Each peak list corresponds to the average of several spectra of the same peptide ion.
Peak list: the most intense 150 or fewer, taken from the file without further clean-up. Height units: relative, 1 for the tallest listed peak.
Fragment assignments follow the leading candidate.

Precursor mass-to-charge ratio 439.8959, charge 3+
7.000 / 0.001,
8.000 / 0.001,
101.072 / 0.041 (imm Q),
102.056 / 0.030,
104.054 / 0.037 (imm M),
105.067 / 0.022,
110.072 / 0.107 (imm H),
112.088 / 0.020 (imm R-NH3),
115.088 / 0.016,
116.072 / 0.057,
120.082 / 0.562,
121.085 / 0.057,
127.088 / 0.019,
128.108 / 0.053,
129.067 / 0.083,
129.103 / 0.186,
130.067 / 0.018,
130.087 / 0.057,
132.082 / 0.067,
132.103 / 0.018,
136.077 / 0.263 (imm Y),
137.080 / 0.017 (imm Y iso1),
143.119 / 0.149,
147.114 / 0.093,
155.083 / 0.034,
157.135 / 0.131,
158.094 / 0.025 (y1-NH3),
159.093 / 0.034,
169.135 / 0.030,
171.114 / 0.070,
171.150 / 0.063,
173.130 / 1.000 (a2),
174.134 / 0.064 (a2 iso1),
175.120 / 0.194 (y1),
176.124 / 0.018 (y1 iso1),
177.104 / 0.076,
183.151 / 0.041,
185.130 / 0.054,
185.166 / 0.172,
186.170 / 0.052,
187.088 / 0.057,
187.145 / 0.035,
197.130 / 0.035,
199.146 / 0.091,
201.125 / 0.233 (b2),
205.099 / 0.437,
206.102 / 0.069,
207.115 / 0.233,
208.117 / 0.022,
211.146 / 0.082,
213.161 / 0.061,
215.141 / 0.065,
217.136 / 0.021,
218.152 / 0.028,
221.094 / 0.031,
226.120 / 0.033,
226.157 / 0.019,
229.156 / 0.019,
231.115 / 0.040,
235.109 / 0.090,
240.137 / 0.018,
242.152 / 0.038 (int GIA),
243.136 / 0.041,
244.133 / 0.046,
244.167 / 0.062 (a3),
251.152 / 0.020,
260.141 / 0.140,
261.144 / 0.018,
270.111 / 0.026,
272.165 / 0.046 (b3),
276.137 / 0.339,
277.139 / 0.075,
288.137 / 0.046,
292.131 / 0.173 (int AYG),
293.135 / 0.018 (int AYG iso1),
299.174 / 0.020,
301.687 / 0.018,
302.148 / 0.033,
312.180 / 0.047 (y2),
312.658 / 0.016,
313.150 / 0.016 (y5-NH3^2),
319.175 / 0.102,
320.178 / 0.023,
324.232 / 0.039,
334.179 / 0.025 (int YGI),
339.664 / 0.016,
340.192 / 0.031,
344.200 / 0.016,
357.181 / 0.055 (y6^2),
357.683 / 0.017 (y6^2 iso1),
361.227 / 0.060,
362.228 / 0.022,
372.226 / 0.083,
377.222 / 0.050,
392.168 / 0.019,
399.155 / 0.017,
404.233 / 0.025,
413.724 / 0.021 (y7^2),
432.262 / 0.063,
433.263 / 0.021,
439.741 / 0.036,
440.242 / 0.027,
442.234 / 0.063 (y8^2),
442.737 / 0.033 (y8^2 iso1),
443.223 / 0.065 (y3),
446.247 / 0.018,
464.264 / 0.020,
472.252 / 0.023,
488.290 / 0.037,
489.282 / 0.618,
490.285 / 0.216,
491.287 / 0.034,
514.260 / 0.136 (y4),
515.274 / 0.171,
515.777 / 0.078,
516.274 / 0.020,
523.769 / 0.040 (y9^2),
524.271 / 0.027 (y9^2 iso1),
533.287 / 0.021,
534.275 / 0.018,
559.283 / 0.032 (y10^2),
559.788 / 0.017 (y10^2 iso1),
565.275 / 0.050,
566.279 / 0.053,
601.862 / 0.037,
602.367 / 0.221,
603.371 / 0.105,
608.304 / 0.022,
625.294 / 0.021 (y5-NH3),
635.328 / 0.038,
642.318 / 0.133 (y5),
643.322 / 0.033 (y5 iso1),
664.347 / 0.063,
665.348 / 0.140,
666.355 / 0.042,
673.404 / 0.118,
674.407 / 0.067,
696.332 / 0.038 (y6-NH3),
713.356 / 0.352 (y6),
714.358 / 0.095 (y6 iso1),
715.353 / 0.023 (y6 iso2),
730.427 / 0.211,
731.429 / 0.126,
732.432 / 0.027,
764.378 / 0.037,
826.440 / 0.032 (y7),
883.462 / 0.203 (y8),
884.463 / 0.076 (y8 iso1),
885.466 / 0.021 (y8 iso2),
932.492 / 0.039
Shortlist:
1. SIAYGIAQAMHR (confidence 99%)
Mods: none
Chemical formula: C57H92N18O16S
Calculated mass: 1316.6659 Da
Bond coverage: 10 of 11
Stretches of unproven order: S1-I2

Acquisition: Organism(s): Escherichia coli. The peptide ions were fragmented by HCD.